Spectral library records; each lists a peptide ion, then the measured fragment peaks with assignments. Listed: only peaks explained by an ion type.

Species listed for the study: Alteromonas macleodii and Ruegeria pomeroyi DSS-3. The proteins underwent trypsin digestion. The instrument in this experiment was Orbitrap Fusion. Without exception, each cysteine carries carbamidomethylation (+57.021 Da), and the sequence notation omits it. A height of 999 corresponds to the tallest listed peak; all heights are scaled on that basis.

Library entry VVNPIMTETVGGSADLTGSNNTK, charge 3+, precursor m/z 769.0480
159.076 145 SA internal
171.149 551 a2
183.149 217 PI-CO internal
187.071 135 AD internal
199.144 495 b2
201.123 159 TV internal
211.144 186 PI internal
214.119 105 VN internal
248.160 123 y2
274.102 128 SAD internal
313.187 391 b3
325.187 257 NPI internal
342.185 121 PIM internal
362.203 151 y3
410.241 107 b4
476.247 173 y4
523.323 160 b5
563.277 222 y5
620.299 984 y6
654.362 167 b6
704.324 132 y7-NH3
721.346 999 y7
834.431 378 y8
949.459 548 y9
967.492 141 b9-H2O
985.501 109 b9
1020.494 203 y10
1107.533 134 y11
1164.547 164 y12
1203.561 168 y13-H2O
1221.569 491 y13
ID confidence: very high, 99%

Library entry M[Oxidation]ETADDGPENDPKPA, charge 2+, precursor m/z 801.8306
187.108 999 y2
213.087 130 b2-CH4SO
226.155 892 PK internal
249.091 293 a2
259.074 259 b2-H2O
277.085 656 b2
314.132 40 b3-CH4SO
315.202 38 y3
341.181 53 DPK internal
360.123 141 b3-H2O
378.132 169 b3
412.255 556 y4
431.157 71 b4-H2O
456.170 126 PEND internal
924.441 276 y9
1039.468 57 y10
1040.465 63 y10 isotope
1154.492 60 y11
1225.531 133 y12
1326.569 150 y13
ID confidence: very high, 99%

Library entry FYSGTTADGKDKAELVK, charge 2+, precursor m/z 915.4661
228.098 61 SGT-H2O internal
246.108 60 SGT internal
246.181 253 y2
251.102 54 YS internal
283.144 999 a2
301.150 38 DGK internal
311.138 434 b2
359.265 168 y3
398.169 113 b3
488.307 112 y4
528.248 48 a5
551.809 99 y10²⁺
556.244 47 b5
559.344 113 y5
629.328 49 y12-NH3²⁺
637.849 50 y12²⁺
639.277 98 b6-H2O
687.441 287 y6
710.317 95 b7-H2O
716.886 130 y14²⁺
728.329 41 b7
751.395 140 y15-H2O²⁺
760.403 458 y15²⁺
802.469 59 y7
841.930 123 y16²⁺
842.431 228 y16²⁺ isotope
906.473 220 precursor-H2O²⁺
906.960 323 precursor-NH3²⁺
930.553 46 y8
987.582 606 y9
1084.610 58 y10-H2O
1102.603 651 y10
1143.501 48 b11
1173.643 380 y11
1274.692 326 y12
1375.730 61 y13
1432.753 103 y14
1519.802 185 y15
ID confidence: very high, 99%